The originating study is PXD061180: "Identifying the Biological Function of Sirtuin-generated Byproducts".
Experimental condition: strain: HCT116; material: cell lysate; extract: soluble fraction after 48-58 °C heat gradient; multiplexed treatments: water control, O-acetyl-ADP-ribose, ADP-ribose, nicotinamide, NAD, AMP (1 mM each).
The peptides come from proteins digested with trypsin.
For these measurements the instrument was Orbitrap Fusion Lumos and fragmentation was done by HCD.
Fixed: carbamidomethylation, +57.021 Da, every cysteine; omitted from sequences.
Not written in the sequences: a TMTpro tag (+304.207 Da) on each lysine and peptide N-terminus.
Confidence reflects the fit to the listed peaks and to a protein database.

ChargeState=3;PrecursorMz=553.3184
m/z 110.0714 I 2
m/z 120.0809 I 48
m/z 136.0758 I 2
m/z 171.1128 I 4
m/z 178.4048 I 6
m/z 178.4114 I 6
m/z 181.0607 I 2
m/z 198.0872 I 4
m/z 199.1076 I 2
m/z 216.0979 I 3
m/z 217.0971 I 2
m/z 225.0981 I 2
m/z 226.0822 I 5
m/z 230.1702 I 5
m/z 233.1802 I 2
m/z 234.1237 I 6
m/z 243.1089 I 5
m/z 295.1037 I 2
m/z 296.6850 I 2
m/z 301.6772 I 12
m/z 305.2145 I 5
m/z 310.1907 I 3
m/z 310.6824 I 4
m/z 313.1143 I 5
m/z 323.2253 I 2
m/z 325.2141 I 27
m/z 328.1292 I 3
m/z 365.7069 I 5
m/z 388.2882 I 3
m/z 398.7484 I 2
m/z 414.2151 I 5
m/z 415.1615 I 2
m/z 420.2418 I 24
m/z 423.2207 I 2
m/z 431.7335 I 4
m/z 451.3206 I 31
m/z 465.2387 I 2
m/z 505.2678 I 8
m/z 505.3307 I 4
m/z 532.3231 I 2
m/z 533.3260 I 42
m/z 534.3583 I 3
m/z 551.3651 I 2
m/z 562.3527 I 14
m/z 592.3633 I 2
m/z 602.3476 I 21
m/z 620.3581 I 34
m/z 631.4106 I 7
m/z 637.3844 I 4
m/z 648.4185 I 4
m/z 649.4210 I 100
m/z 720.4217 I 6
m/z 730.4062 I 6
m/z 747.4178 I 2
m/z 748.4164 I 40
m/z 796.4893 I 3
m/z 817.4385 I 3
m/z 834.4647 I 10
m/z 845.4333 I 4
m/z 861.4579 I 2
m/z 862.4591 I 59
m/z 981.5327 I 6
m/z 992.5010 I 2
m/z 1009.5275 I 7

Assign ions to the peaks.
120.08: Imm-F, 171.11: PT-CO internal, 198.09: SQ-H2O internal, 199.11: PT internal, 216.10: SQ internal, 243.11: QN internal, 305.21: tag ion, 325.21: y3^2, 398.75: y4^2, 420.24: b1, 451.32: y1, 505.33: a2, 533.33: b2, 534.36: y2-H2O, 592.36: a3, 602.35: b3-H2O, 620.36: b3, 631.41: y3-H2O, 649.42: y3, 720.42: a4, 730.41: b4-H2O, 748.42: b4, 796.49: y4, 834.46: a5, 845.43: b5-NH3, 862.46: b5, 981.53: a6, 992.50: b6-NH3, 1009.53: b6

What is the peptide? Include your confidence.
#1 DLSQNFPTK, probability 99%

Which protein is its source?
UDP-glucose:glycoprotein glucosyltransferase 1 (UGGT1, Q9NYU2), residues 348 to 356.